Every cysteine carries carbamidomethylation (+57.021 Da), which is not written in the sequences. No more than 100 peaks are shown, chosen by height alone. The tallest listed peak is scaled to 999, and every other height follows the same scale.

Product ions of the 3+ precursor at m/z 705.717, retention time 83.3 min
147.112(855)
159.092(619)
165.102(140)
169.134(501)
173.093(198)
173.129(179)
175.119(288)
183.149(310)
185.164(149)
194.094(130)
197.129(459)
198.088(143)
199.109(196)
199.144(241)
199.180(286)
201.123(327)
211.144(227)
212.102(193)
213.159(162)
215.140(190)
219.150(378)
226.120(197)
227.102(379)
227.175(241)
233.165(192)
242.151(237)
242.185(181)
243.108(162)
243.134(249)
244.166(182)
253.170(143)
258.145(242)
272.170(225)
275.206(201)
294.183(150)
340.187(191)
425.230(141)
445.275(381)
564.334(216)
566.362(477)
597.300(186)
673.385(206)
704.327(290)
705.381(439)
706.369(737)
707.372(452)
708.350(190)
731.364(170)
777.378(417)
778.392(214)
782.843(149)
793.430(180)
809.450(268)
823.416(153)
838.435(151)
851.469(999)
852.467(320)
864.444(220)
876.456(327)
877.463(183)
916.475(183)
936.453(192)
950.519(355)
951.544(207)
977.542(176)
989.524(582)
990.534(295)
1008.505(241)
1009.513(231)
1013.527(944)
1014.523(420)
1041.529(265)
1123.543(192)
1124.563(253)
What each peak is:
* 147.112 = y1
* 445.275 = y4
* 673.385 = y6
* 916.475 = y8
* 1013.527 = y9
* 851.469 = y15^2
* 777.378 = b7
* 876.456 = b8
* 989.524 = b9
* 864.444 = b16^2
* 258.145 = y2-NH3
* 199.109 = b4-NH3^2
* 877.463 = b8 iso1
* 990.534 = b9 iso1
* 1014.523 = y9 iso1
Call: GKDLSM(diox)IVLLPNEIDGLQK [85%]
Mods: dioxidation on M6
Chemical formula: C92H159N23O31S
Theoretical neutral mass: 2114.1293 Da
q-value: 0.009
Residues the ladder does not order: G1-L4, S5-I7, N12-E13, I14-D15, L17-Q18

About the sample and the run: Sample species: Homo sapiens. Sample conditions: material: wound fluid; clinical group: fingertip amputation wound; treatment: silicone finger cap. enzyme=trypsin. Tandem mass spectra were obtained on Q Exactive HF.